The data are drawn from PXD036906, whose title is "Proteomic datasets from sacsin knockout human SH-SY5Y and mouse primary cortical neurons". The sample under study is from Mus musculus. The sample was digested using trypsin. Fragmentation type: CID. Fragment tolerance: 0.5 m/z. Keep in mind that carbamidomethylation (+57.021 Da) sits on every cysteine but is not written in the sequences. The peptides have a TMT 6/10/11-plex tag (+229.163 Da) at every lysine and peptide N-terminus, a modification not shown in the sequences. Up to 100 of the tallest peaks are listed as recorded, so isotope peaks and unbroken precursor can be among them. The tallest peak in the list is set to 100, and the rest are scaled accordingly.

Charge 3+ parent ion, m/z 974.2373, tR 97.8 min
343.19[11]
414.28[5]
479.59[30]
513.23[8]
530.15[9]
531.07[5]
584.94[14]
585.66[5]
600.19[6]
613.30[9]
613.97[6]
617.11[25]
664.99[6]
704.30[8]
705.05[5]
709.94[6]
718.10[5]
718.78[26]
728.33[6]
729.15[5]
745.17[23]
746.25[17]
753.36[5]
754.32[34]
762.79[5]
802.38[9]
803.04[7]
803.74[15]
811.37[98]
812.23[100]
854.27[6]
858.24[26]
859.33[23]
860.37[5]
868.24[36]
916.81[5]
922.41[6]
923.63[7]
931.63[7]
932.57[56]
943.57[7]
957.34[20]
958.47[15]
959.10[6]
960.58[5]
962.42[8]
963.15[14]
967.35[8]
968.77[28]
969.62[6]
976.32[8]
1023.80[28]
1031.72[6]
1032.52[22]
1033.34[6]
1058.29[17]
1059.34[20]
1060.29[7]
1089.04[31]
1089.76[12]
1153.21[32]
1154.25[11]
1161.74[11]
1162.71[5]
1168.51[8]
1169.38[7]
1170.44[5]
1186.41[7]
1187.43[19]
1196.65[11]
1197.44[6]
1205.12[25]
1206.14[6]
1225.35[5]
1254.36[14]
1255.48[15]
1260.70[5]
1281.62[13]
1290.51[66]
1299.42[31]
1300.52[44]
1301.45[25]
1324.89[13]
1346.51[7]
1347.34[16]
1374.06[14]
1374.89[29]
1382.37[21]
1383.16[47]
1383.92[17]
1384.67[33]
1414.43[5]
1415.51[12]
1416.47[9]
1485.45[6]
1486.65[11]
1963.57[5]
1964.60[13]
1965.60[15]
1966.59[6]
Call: IAVSKPNGPLADLQSLLQSGAQVR
Confidence in the match: very strong
Modified residues: only the fixed ones | Formula: C123[13C]8H224N34[15N]2O38 | Explained intensity: 36% | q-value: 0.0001 | Protein's organism: Mus musculus | Order not fixed by the main ion series: P6-N7, P9-L10, S15-L16, G20-V23
Identified fragments: b1 343.19 | b2 414.28 | b5^2 479.59 | b3 513.23 | y5 530.15 | b7^2 584.94 | b4 600.19 | b8^2 613.30 | y6 617.11 | b10^2 718.78 | y7-17 728.33 | y7 745.17 | b11^2 754.32 | b12-18^2 802.38 | b12^2 811.37 | y8 858.24 | b13^2 868.24 | b5 957.34 | b5 M+1 958.47 | b16^2 1032.52 | y10 1058.29 | b17^2 1089.04 | y11 1186.41 | y21^2 1205.12 | y22^2 1254.36 | y12 1299.42 | b23^2 1374.06 | y13 1414.43 | y14 1485.45